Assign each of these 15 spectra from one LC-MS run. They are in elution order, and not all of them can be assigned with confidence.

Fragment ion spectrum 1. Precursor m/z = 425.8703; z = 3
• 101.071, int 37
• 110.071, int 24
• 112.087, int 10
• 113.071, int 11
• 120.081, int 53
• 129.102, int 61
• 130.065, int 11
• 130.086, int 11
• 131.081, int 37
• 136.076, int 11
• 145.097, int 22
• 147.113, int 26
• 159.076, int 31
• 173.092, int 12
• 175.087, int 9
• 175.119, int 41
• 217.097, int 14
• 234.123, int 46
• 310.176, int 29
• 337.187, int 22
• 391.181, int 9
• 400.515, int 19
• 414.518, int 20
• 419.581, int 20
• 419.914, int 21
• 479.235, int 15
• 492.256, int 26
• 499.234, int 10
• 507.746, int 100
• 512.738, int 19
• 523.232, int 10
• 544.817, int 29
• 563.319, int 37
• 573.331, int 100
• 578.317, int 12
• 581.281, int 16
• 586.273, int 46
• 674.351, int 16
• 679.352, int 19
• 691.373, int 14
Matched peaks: 175.12 y(1) +R, 492.26 y(4) +YGP, 479.24 y(8)++, 507.75 y(9)++ +G, 581.28 y(10)++ +F, 499.23 y(9)-NH3++, 234.12 a(2), 110.07 Imm-H, 112.09 Imm-R-NH3, 120.08 Imm-F, 136.08 Imm-Y
Sequences that fit:
#1 NFGGHRDYGPR 99%
Calculated mass: 1274.5905 Da; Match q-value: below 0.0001; Protein: TATA-binding protein-associated factor 2N (TAF15, Q92804); Position in protein: 211-221; Precursor neutral mass: 1274.589 Da

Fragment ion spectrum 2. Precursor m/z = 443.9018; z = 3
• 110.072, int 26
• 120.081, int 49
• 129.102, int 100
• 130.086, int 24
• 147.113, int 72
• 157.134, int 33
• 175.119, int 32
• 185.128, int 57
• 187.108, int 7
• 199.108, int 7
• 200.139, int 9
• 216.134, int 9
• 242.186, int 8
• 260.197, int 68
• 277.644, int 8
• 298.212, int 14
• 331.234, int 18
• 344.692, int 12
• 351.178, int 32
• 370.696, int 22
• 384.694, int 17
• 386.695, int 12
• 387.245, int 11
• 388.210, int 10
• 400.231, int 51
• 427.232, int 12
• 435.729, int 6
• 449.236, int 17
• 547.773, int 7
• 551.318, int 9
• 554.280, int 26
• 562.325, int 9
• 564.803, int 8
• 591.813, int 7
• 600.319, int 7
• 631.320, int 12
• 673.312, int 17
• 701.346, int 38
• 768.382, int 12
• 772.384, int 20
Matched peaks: 147.11 y(1) +K, 449.24 y(5), 562.33 y(6) +L, 591.81 y(11)++, 631.32 b(5), 768.38 b(6) +H, 384.69 b(6)++, 129.10 y(1)-H2O, 130.09 y(1)-NH3, 200.14 y(2)-H2O, 547.77 b(10)-H2O++, 110.07 Imm-H, 120.08 Imm-F
Sequences that fit:
#1 FTRPEHLGSSAK 90%
Calculated mass: 1328.6837 Da; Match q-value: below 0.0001; Precursor neutral mass: 1328.684 Da

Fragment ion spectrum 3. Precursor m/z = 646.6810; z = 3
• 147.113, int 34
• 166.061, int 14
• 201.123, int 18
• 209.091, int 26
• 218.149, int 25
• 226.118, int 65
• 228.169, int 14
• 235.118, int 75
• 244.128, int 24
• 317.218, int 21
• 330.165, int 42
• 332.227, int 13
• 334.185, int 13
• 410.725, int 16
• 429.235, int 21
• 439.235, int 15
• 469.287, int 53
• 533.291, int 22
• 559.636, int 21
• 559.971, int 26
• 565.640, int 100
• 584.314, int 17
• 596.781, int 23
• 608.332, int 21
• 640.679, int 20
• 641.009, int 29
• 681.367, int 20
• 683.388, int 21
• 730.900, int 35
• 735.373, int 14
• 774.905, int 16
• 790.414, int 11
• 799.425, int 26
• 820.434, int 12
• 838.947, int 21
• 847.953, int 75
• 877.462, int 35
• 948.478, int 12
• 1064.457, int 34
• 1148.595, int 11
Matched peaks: 790.41 y(7), 730.90 y(14)++, 201.12 b(2) +SL, 948.48 b(9), 1148.60 b(11) +SI, 608.33 y(11)-H2O++, 640.68 prec-H2O+++, 641.01 prec-NH3+++
Sequences that fit:
#1 SLYNLGGSRSISINLMGR 60%
#2 something unlisted 40%
Precursor neutral mass: 1937.021 Da

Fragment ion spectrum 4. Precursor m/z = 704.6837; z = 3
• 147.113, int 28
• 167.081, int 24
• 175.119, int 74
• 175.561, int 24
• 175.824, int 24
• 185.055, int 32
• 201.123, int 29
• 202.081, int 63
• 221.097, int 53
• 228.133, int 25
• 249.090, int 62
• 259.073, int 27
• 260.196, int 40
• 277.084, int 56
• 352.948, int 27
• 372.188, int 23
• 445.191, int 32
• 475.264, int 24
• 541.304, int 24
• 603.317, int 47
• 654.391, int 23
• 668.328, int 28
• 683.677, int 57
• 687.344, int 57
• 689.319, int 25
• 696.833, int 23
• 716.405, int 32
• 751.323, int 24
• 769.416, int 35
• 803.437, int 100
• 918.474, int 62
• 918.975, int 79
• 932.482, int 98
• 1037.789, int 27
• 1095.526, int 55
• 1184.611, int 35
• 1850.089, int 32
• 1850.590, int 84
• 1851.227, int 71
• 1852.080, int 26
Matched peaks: 147.11 y(1) +K, 541.30 y(4) +HKE, 654.39 y(5) +I, 769.42 y(6) +D, 1184.61 y(10), 918.47 y(16)++, 277.08 b(2) +M(ox)E, 259.07 b(2)-H2O, 249.09 a(2), 918.98 y(16)++ isotope
Sequences that fit:
#1 M(ox)ESSINHISQTVDIHKEK 90%
Calculated mass: 2111.0317 Da; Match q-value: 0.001; Precursor neutral mass: 2111.029 Da

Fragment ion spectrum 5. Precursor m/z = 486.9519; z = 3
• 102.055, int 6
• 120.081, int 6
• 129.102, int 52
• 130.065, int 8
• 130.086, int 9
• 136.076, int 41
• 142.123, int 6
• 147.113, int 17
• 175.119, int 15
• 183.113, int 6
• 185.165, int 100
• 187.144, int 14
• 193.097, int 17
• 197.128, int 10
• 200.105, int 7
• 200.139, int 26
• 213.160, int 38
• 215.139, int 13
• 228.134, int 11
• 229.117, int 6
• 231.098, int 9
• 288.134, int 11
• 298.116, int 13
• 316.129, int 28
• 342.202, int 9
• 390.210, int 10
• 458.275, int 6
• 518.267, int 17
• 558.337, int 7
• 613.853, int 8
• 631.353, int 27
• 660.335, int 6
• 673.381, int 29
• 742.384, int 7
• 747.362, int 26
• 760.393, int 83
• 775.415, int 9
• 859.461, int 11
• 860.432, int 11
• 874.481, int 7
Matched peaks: 147.11 y(1) +K, 874.48 y(7), 558.34 y(9)++ +LK, 673.38 y(11)++ +TE, 215.14 b(2) +IT, 129.10 y(1)-H2O, 130.09 y(1)-NH3, 613.85 y(10)-H2O++, 197.13 b(2)-H2O, 187.14 a(2), 102.06 Imm-E
Sequences that fit:
#1 ITELKEEIEVKK 90%
Calculated mass: 1457.8341 Da; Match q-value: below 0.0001; Protein: Prefoldin subunit 4 (PFDN4, Q9NQP4); Position in protein: 33-44; Precursor neutral mass: 1457.834 Da
Likely interfering peptide: LVELQNTR, 2+, precursor 486.78. Ions: 175.12 y(1), 213.16 b(2), 342.20 b(3), 390.21 y(3), 518.27 y(4), 631.35 y(5), 760.39 y(6), 859.46 y(7)

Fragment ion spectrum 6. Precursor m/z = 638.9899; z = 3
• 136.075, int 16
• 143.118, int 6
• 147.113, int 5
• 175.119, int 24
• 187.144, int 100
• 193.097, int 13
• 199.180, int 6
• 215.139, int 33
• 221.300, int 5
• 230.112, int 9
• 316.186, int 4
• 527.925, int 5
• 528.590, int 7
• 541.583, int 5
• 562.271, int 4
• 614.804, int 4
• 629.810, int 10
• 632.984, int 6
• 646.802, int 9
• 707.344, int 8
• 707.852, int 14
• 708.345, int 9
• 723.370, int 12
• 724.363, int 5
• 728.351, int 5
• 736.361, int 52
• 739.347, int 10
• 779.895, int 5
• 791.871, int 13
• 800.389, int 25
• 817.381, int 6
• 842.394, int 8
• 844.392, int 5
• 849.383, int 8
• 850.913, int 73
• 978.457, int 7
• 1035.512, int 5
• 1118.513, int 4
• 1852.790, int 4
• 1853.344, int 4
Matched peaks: 175.12 y(1) +R, 723.37 y(5), 629.81 y(9)++, 707.85 y(11)++ +GV, 736.36 y(12)++ +G, 800.39 y(13)++ +Q, 850.91 y(14)++ +T, 215.14 b(2) +TL, 316.19 b(3) +T, 791.87 y(13)-NH3++, 842.39 y(14)-NH3++, 187.14 a(2), 632.98 prec-H2O+++, 230.11 int. TQ, 136.08 Imm-Y
Sequences that fit:
#1 TLTQGGVTYRDQPWHR 90%
Calculated mass: 1913.9496 Da; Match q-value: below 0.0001; Protein: Four and a half LIM domains protein 3 (FHL3, Q13643); Position in protein: 168-183; Precursor neutral mass: 1913.948 Da

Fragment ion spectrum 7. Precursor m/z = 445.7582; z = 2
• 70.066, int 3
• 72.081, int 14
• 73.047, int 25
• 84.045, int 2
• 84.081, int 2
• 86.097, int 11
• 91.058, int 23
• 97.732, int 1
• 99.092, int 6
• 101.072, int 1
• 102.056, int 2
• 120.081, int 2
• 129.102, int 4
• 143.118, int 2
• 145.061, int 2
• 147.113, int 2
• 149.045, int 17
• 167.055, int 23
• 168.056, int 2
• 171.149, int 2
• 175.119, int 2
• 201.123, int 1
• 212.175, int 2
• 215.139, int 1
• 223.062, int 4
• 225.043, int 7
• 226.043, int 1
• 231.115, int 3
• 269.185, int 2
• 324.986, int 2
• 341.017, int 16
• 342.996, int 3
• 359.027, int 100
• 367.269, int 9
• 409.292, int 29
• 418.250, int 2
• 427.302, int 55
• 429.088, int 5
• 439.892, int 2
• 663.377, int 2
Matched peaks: 147.11 y(1) +K, 663.38 y(6), 129.10 y(1)-H2O, 201.12 y(2)-NH3, 101.07 a(2), 72.08 Imm-V, 84.08 Imm-K-NH3, 86.10 Imm-L/I, 120.08 Imm-F
Sequences that fit:
#1 AGVNFAIAK 90%
Calculated mass: 889.5022 Da; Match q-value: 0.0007; Protein: SWI/SNF-related matrix-associated actin-dependent regulator of chromatin subfamily A-like protein 1 (SMARCAL1, Q9NZC9); Position in protein: 442-450; Precursor neutral mass: 889.502 Da

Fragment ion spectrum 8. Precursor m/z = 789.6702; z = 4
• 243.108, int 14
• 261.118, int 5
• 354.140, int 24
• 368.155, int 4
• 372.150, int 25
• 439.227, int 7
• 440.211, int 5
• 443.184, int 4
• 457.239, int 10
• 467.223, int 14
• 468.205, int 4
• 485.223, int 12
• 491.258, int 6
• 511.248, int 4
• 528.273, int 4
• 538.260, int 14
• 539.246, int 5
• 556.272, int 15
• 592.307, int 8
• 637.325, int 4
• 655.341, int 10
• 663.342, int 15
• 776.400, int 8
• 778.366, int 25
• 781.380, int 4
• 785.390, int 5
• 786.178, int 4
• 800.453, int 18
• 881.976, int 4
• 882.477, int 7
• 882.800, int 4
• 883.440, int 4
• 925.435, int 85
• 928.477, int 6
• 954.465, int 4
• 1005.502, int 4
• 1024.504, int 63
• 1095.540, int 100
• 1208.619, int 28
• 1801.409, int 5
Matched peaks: 800.45 y(14)++, 881.98 y(15)++ +Y, 882.48 y(23)+++, 511.25 b(5)
Sequences that fit:
#1 (pyro)-QLTANTGHTIHVHYPGNRQPNPPLILQR 60%
#2 something unlisted 40%
Precursor neutral mass: 3154.652 Da
Likely interfering peptide: EGGQIAVFDATNTTR, 2+, precursor 790.39. Ions: 372.15 b(4), 491.26 y(4), 556.27 b(6), 592.31 y(5), 655.34 b(7), 663.34 y(6), 778.37 y(7), 925.44 y(8), 1024.50 y(9), 1095.54 y(10), 1208.62 y(11)

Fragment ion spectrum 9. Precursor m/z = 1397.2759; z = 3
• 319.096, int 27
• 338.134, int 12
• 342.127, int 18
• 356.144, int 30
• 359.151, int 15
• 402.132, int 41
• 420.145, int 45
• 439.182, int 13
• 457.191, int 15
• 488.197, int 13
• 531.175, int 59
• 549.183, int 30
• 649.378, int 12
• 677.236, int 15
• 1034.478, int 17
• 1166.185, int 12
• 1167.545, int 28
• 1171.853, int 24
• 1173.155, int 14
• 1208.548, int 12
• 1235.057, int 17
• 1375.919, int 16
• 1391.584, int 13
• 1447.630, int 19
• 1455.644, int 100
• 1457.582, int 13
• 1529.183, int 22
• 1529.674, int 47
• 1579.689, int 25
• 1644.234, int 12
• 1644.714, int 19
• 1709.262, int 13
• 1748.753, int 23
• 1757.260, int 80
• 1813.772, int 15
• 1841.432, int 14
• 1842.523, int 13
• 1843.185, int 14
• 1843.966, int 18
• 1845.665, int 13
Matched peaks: 649.38 y(5), 1167.55 y(9), 1579.69 y(13), 1034.48 y(17)++, 1235.06 y(21)++, 1455.64 y(25)++, 1529.18 y(26)++ +F, 1644.23 y(28)++ +ET, 1757.26 y(30)++ +PE, 319.10 b(2) +(ac)-M(ox)E, 420.15 b(3) +T, 549.18 b(4) +E, 677.24 b(5) +Q, 1748.75 y(30)-NH3++, 356.14 b(3)-CH4SO, 402.13 b(3)-H2O, 531.18 b(4)-H2O, 1391.58 prec-NH3+++, 359.15 int. TEQ, 457.19 int. PEET, 488.20 int. ETEQ, 1529.67 y(26)++ isotope
Sequences that fit:
#1 (ac)-M(ox)ETEQPEETFPNTETNGEFGKRPAEDMEEEQAFKR 90%
Calculated mass: 4188.8164 Da; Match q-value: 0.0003; Protein: Heterogeneous nuclear ribonucleoprotein K (HNRNPK, P61978); Position in protein: 1-35; Precursor neutral mass: 4188.806 Da

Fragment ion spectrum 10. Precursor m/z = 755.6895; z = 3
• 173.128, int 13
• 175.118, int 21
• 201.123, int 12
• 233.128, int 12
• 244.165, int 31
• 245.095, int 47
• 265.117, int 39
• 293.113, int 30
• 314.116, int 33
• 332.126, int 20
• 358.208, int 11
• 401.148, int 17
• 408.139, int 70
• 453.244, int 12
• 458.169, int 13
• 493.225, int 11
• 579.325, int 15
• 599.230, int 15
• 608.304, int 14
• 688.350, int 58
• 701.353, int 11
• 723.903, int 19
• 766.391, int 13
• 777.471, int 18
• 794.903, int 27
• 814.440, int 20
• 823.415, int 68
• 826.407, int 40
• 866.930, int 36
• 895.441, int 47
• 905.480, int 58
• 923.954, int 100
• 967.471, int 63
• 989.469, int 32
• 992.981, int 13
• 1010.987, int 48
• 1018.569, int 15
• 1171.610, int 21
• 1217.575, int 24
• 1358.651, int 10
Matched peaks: 175.12 y(1) +R, 777.47 y(6), 688.35 y(11)++, 766.39 y(13)++ +GV, 794.90 y(14)++ +G, 823.42 y(15)++ +G, 866.93 y(16)++ +S, 895.44 y(17)++ +G, 923.95 y(18)++ +G, 967.47 y(19)++ +S, 1010.99 y(20)++ +S, 245.10 b(2) +(ac)-AM, 332.13 b(3) +S, 314.12 b(3)-H2O, 401.15 b(4)-H2O, 458.17 b(5)-H2O, 599.23 int. PEQED
Sequences that fit:
#1 (ac)-AMSSGGSGGGVPEQEDSVLFRR 99%
Calculated mass: 2264.0492 Da; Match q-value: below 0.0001; Protein: Survival motor neuron protein (SMN1, Q16637); Position in protein: 2-23; Precursor neutral mass: 2264.047 Da

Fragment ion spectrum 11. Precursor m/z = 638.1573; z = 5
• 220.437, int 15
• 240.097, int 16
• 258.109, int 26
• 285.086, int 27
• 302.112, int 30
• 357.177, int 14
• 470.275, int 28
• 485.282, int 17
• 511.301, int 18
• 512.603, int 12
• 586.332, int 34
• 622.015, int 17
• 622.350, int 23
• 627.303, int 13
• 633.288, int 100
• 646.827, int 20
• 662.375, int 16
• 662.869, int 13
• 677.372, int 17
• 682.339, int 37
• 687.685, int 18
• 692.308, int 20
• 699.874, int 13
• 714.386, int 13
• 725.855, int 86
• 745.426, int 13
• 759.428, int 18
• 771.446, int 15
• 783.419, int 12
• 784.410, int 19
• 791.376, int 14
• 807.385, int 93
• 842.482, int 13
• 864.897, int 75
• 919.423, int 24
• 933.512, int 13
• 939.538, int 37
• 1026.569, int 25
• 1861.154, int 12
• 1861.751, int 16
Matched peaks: 511.30 y(4), 771.45 y(6) +FL, 842.48 y(7) +A, 939.54 y(8) +P, 470.28 y(8)++, 1026.57 y(9) +S, 662.38 y(12)++ +PSI, 622.02 b(18)+++, 622.35 b(18)+++ isotope
Sequences that fit:
#1 AVKPAVLGTPHSLPHLMNPSISPAFLHLNK 60%
#2 something unlisted 40%
Precursor neutral mass: 3185.750 Da

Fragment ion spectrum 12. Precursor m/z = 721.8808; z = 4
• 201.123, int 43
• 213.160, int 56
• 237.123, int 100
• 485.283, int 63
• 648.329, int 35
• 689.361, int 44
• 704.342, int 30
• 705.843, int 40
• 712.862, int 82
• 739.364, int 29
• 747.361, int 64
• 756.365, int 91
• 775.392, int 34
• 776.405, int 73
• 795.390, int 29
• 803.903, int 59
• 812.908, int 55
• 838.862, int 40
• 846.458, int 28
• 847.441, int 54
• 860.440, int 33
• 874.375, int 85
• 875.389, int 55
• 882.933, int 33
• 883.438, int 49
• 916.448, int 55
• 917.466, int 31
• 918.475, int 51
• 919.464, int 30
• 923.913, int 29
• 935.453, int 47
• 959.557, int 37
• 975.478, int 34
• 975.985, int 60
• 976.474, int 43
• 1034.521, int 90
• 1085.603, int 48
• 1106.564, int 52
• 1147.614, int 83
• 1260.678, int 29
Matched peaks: 648.33 y(11)++, 705.84 y(12)++ +D, 756.37 y(13)++ +T, 812.91 y(14)++ +L, 935.45 b(9), 1034.52 b(10) +V, 1147.61 b(11) +L, 1260.68 b(12) +L, 747.36 y(13)-H2O++, 803.90 y(14)-H2O++, 860.44 y(15)-H2O++
Sequences that fit:
#1 DSSQVHPLAVLLLTDGDVHIRDDGRR 90%
Calculated mass: 2883.4951 Da; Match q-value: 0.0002; Protein: ATP-dependent RNA helicase DHX30 (DHX30, Q7L2E3); Position in protein: 1090-1115; Precursor neutral mass: 2883.494 Da

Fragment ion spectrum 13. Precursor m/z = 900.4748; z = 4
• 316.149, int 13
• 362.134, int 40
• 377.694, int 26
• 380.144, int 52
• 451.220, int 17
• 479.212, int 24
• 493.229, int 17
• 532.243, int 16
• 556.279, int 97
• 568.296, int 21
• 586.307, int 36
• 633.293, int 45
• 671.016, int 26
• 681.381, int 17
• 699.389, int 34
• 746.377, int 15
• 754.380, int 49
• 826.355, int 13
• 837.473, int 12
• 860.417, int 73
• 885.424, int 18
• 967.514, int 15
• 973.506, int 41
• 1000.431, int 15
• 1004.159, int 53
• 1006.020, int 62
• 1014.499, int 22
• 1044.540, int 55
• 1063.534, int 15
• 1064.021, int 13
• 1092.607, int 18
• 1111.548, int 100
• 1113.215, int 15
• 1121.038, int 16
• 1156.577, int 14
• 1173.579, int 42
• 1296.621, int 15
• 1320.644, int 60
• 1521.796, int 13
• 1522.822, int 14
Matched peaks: 754.38 y(6), 377.69 y(6)++, 1014.50 y(8) +PY, 1111.55 y(9) +P, 556.28 y(9)++, 1296.62 y(11) +GQ, 1521.80 y(31)++, 316.15 int. TVD
Sequences that fit:
#1 LTVDGAAKPPLAASTGAPGAVTTLAAGQPPYPPQEQR 60%
#2 something unlisted 40%
Precursor neutral mass: 3597.870 Da
Likely interfering peptide: YSEVFEAINITNNER, 2+, precursor 899.93. Ions: 380.14 b(3), 479.21 b(4), 532.24 y(4), 633.29 y(5), 746.38 y(6), 826.36 b(7), 860.42 y(7), 973.51 y(8), 1044.54 y(9), 1173.58 y(10), 1320.64 y(11)

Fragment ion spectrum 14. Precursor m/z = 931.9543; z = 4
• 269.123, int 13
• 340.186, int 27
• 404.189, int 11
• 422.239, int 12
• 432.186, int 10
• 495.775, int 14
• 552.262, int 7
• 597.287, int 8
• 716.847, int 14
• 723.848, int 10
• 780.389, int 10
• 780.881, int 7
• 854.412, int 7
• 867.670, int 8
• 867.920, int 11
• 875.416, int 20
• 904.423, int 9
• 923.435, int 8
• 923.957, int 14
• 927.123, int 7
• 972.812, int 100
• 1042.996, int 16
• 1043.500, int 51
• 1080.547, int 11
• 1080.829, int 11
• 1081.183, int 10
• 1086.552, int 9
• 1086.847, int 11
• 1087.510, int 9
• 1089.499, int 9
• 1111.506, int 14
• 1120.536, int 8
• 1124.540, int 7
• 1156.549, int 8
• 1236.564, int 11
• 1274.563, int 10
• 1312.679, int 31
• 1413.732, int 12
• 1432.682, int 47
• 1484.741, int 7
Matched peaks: 495.78 y(9)++, 780.88 y(13)++, 1043.00 y(18)++, 972.81 y(25)+++, 1043.50 y(27)+++ +PD, 1156.55 y(30)+++ +PIE, 867.67 y(30)++++, 597.29 b(6), 1111.51 b(30)+++, 340.19 int. PIE, 552.26 int. PIEPD, 867.92 y(30)++++ isotope
Sequences that fit:
#1 EGAPIEPDPPVSHWKPEAVQYYEDGARIEAAFR 60%
#2 something unlisted 40%
Precursor neutral mass: 3723.788 Da
Likely interfering peptide: NPGYPQSEGLLGECMIR, 2+, precursor 932.43. Ions: 269.12 b(3), 432.19 b(4), 1120.54 y(10), 1432.68 y(13)

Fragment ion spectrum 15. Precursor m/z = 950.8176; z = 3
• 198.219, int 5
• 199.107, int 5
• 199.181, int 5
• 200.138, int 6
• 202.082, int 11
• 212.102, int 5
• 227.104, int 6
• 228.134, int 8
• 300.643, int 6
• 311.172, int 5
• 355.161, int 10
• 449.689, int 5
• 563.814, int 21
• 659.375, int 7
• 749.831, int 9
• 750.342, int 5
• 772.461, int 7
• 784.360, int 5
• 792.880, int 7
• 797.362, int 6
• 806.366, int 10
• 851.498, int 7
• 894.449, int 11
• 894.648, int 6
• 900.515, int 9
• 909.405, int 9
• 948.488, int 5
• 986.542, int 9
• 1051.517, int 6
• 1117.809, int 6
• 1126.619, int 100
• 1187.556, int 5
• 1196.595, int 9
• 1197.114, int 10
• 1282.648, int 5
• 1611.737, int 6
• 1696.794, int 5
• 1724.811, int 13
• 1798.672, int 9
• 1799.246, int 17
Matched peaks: 659.38 y(6), 772.46 y(7) +I, 900.52 y(8) +Q, 1126.62 y(10) +PE, 563.81 y(10)++, 1196.60 y(21)++, 202.08 b(2) +NS, 750.34 b(8), 749.83 b(14)++, 1611.74 b(15) +L, 806.37 b(15)++, 1724.81 b(16) +I, 797.36 b(15)-H2O++, 199.11 int. PE-CO, 200.14 int. NL-CO, 227.10 int. PE, 228.13 int. NL, 355.16 int. PEQ
Sequences that fit:
#1 NSSGLGFSFSREDNLIPEQINASIVR 90%
Calculated mass: 2849.4308 Da; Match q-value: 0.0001; Protein: Tyrosine-protein phosphatase non-receptor type 13 (PTPN13, Q12923); Position in protein: 1507-1532; Precursor neutral mass: 2849.431 Da

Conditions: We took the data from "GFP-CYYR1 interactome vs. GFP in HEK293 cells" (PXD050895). The sample is from Homo sapiens. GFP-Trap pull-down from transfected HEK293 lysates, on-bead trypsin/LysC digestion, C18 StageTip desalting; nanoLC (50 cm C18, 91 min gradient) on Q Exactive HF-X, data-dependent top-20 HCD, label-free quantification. Experimental condition: strain: HEK293; material: cell lysate; extract: GFP-Trap affinity pull-down. Protease for the digest: trypsin. Instrument used: Q Exactive HF-X. Fragmentation used: HCD.